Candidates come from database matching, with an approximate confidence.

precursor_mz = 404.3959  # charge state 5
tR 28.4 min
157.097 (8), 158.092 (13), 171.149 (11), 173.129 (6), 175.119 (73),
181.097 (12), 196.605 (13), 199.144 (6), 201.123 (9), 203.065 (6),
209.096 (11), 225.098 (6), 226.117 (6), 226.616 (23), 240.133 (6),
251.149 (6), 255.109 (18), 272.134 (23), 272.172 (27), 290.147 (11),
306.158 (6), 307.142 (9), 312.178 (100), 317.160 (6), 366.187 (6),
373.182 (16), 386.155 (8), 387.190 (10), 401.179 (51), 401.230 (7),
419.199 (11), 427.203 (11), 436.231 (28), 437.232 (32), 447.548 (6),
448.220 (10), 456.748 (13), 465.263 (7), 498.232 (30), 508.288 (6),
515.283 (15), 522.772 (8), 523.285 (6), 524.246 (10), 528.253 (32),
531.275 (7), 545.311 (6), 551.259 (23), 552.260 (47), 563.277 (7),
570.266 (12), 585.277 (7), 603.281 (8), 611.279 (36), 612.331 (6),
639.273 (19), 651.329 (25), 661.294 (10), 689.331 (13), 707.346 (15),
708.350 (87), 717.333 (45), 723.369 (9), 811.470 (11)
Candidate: DREPYFDRPSNITDHR [confident, 99%]
Calculated monoisotopic mass: 2016.9402 Da | Explained intensity: 33% | Neutral mass: 2016.943 Da
Assigned peaks: 175.119 y1, 312.178 y2, 427.203 y3, 528.253 y4, 272.134 b2, 401.179 b3, 498.232 b4, 661.294 b5, 158.092 y1-NH3, 255.109 b2-NH3, 373.182 a3

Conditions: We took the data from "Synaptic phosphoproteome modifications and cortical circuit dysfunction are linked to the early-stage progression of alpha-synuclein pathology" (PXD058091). Source species: Mus musculus. Recorded for this sample: strain: C57; material: sensorimotor cortex homogenate; treatment: alpha-synuclein preformed fibrils; time: 3 months post-injection; extract: phosphopeptide enrichment (PolyMAC). Protease used: trypsin. The fragmentation method was HCD, and the measurements were made on Orbitrap Fusion Lumos.